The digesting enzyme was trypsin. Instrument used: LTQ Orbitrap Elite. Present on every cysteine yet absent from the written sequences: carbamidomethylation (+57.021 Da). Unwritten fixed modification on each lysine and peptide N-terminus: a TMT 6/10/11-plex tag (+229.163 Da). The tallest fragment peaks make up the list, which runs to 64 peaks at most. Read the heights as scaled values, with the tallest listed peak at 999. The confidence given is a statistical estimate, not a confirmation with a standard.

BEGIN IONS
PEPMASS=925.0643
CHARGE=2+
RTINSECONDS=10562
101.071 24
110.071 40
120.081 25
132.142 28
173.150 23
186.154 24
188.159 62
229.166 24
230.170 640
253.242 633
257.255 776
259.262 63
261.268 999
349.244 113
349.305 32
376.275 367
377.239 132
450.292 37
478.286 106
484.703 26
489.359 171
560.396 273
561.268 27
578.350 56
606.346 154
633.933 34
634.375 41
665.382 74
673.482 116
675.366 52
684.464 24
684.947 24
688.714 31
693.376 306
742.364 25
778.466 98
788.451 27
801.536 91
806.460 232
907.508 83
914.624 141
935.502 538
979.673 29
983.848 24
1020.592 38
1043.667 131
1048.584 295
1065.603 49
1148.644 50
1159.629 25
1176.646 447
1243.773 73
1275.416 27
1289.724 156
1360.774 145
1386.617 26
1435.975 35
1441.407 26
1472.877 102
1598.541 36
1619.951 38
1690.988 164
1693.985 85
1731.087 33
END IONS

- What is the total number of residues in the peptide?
  Number of residues: 12.

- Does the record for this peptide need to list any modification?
  The answer is no.

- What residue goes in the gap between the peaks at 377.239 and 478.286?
  gap=101.047; residue=threonine (T); residue mass=101.048

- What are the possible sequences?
  * FTQSIELQIALK (confidence 99%)

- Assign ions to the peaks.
  y1 at 376.275, y2 at 489.359, y3 at 560.396, y4 at 673.482, y5 at 801.536, y6 at 914.624, y7 at 1043.667, y9 at 1243.773, y11 at 1472.877, b1 at 377.239, b2 at 478.286, b3 at 606.346, b4 at 693.376, b5 at 806.460, b6 at 935.502, b7 at 1048.584, b8 at 1176.646, b9 at 1289.724, b10 at 1360.774, b4-H2O at 675.366, b5-H2O at 788.451, b8-NH3 at 1159.629, a1 at 349.244, a2 at 450.292, a3 at 578.350, a4 at 665.382, a5 at 778.466, a6 at 907.508, a7 at 1020.592, a8 at 1148.644, imm. Q at 101.071, imm. F at 120.081, cleaved tag at 230.170

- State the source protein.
  Large ribosomal subunit protein uL1 (MGAL_10B054213, A0A8B6CGB4), residues 198 to 209.

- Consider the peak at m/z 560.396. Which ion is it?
  That peak, m/z 560.396, is y3: the last 3 residues (ALK), charge 1+.

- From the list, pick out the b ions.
  b1, b2, b3, b4, b5, b6, b7, b8, b9 and b10.

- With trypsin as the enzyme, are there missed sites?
  None were missed.